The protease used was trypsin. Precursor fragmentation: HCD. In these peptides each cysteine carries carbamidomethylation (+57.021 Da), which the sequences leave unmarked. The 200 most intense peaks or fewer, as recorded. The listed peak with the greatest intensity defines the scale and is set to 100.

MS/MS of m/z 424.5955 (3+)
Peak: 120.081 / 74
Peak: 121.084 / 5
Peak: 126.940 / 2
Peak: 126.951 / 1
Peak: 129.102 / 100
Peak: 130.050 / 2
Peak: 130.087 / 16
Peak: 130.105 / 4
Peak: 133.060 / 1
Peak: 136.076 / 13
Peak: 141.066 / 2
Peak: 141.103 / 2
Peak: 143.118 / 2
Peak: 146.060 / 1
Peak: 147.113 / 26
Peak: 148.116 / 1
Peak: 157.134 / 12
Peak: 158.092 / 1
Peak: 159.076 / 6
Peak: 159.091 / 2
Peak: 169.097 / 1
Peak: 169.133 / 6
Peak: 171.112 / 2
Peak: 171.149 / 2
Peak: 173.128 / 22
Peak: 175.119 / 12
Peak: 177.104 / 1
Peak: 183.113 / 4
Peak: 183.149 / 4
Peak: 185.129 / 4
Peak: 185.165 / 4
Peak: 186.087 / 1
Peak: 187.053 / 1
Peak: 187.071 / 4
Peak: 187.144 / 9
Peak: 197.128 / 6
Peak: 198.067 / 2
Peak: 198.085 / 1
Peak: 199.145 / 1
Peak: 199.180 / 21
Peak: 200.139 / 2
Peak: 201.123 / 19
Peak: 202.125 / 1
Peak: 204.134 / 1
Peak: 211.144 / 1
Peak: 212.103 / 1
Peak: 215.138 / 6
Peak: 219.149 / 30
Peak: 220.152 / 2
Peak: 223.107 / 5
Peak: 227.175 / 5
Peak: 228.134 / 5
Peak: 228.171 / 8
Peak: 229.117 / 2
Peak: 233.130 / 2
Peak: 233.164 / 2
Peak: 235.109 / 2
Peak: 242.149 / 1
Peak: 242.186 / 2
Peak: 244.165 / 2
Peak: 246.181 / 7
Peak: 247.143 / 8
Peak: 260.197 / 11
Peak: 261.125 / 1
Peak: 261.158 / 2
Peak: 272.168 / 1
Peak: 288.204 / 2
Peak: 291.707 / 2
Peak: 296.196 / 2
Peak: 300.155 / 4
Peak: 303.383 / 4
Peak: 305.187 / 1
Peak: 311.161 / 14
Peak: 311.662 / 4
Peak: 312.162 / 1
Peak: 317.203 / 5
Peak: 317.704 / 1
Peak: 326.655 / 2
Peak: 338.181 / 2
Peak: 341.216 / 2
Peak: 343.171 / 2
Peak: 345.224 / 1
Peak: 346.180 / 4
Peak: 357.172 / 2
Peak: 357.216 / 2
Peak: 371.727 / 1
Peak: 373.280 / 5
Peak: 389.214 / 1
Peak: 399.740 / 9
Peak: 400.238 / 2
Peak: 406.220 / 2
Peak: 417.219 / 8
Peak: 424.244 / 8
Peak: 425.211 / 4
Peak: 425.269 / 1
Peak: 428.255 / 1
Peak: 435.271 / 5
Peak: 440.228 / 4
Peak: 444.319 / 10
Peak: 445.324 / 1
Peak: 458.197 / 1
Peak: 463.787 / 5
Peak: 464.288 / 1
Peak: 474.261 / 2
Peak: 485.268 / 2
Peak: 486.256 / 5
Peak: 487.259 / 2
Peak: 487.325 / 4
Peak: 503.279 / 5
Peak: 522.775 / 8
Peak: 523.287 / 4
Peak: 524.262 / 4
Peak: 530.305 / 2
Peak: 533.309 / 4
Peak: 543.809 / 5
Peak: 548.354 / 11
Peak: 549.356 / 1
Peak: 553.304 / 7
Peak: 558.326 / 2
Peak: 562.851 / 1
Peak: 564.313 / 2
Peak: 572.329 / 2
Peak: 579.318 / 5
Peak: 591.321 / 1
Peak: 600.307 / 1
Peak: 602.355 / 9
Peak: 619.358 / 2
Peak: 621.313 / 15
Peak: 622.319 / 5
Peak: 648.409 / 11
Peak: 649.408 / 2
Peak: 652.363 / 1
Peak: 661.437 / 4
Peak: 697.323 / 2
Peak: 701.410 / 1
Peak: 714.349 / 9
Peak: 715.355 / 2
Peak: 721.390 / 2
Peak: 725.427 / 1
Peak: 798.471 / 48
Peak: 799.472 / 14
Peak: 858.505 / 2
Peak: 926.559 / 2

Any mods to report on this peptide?
None to report.

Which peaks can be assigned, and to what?
147.113 = y1 +K, 246.181 = y2 +V, 503.279 = y4 +QE, 602.355 = y5 +V, 701.410 = y6 +V, 798.471 = y7 +P, 399.740 = y7²⁺, 926.559 = y8 +K, 463.787 = y8²⁺, 562.851 = y10²⁺ +VV, 247.143 = b2 +FV, 129.102 = y1-H2O, 130.087 = y1-NH3, 228.171 = y2-H2O, 357.216 = y3-H2O, 485.268 = y4-H2O, 486.256 = y4-NH3, 219.149 = a2, 296.196 = internal-PVV, 652.363 = internal-PVVQEV, 120.081 = imm(F), 121.084 = imm(F) 13C, 130.105 = y1-H2O 13C, 148.116 = y1 13C, 220.152 = a2 13C, 400.238 = y7²⁺ 13C, 464.288 = y8²⁺ 13C, 487.259 = y4-NH3 13C, 799.472 = y7 13C

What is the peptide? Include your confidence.
FVVKPVVQEVK
Reliability: 99%
Next best: none in contention

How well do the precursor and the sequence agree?
Referenced to the computed m/z of 424.5956, the error is -0.2 ppm.

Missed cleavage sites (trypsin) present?
There are none.